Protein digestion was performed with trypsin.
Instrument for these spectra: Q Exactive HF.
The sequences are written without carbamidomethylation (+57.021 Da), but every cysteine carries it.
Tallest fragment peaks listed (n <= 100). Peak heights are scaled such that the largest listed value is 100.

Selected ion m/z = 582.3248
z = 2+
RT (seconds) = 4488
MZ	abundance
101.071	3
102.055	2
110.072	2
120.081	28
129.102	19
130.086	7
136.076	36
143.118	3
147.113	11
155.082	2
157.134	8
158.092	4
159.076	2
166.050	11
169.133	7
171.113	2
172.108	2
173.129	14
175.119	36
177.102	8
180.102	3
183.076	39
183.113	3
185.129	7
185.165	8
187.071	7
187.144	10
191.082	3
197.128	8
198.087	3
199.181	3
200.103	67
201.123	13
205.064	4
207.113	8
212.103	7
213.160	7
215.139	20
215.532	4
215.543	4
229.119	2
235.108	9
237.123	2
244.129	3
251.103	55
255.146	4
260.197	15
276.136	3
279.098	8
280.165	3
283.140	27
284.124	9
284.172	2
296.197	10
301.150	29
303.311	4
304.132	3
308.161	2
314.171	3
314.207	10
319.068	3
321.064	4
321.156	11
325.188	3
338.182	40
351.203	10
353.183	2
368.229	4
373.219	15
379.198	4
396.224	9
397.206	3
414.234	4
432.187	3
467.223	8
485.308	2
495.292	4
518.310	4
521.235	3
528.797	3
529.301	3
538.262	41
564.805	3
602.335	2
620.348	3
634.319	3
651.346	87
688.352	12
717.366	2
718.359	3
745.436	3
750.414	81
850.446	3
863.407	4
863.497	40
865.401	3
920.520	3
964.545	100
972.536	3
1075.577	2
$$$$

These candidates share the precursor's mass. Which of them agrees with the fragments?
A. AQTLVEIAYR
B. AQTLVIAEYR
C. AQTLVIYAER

Option B, AQTLVIAEYR. Matched b and y ions stand at 9 for A, 11 for B and 9 for C.

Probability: 0.99
Peak assignments: 101.071: Q immonium; 102.055: E immonium; 136.076: Y immonium; 157.134: internal IA-CO; 158.092: y1-NH3; 172.108: a2; 175.119: y1; 183.076: b2-NH3; 185.129: internal IA; 185.165: internal LV-CO; 187.144: internal TL-CO; 197.128: internal TL-H2O; 200.103: b2; 213.160: internal LV; 215.139: internal TL; 283.140: b3-H2O; 284.124: b3-NH3; 296.197: internal TLV-H2O; 301.150: b3; 314.171: internal IAE; 314.207: internal TLV; 321.156: y2-NH3; 338.182: y2; 396.224: b4-H2O; 397.206: b4-NH3; 414.234: b4; 467.223: y3; 495.292: b5-H2O; 521.235: y4-NH3; 538.262: y4; 634.319: y5-NH3; 651.346: y5; 750.414: y6; 863.497: y7; 964.545: y8; 1075.577: y9-NH3